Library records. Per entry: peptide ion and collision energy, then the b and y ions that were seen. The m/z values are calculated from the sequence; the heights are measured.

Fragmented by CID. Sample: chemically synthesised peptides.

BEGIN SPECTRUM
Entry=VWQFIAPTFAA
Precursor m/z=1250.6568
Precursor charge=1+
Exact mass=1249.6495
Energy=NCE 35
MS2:
506.261|200[y5]  561.282|20[b4]  577.298|200[y6]  674.366|60[b5]
690.382|30[y7]  745.403|500[b6]  837.451|40[y8]  842.456|20[b7]
943.504|70[b8]  965.509|50[y9]  1090.572|929[b9]  1161.609|999[b10]
END SPECTRUM

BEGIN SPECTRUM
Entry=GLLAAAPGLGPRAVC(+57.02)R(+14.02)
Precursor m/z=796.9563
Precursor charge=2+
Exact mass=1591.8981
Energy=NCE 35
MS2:
284.197|230[b3]  349.165|100[y2]  355.234|200[b4]  426.271|420[b5]
448.234|90[y3]  471.769|90[y8++]  497.308|310[b6]  500.279|70[y9++]
519.271|300[y4]  537.825|50[b12++]  548.806|849[y10++]  573.343|20[b13++]
584.324|729[y11++]  594.361|80[b7]  619.843|380[y12++]  622.877|170[b14++]
651.382|140[b8]  655.362|999[y13++]  675.372|200[y5]  711.904|370[y14++]
764.466|949[b9]  768.446|959[y15++]  772.425|240[y6]  821.488|80[b10]
829.446|230[y7]  918.541|70[b11]  942.530|80[y8]  999.552|100[y9]
1074.642|290[b12]  1096.604|589[y10]  1145.679|70[b13]  1167.641|100[y11]
1238.679|60[y12]  1244.747|310[b14]  1309.716|60[y13]  1404.778|739[b15]
1422.800|450[y14]
END SPECTRUM

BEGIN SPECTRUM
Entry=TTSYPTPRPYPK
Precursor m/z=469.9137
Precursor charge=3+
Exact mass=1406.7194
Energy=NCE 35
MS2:
203.103|60[b2]  452.730|30[b8++]  478.272|50[y8++]  559.803|60[y9++]
582.788|20[b10++]  603.319|999[y10++]  653.843|40[y11++]
END SPECTRUM

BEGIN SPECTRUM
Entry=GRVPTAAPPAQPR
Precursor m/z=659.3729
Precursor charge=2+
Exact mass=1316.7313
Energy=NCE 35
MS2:
214.130|200[b2]  272.172|120[y2]  313.198|150[b3]  327.190|20[b7++]
333.190|90[y6++]  375.716|40[b8++]  400.230|40[y3]  410.251|20[b4]
424.243|40[b9++]  459.761|40[b10++]  471.267|30[y4]  503.277|140[y10++]
511.299|30[b5]  523.791|50[b11++]  552.812|50[y11++]  568.320|100[y5]
572.317|60[b12++]  582.336|110[b6]  630.862|170[y12++]  653.373|470[b7]
665.373|739[y6]  736.410|380[y7]  750.426|40[b8]  807.447|220[y8]
908.495|90[y9]  918.516|160[b10]  1005.548|999[y10]  1046.574|659[b11]
1104.616|549[y11]  1143.627|70[b12]
END SPECTRUM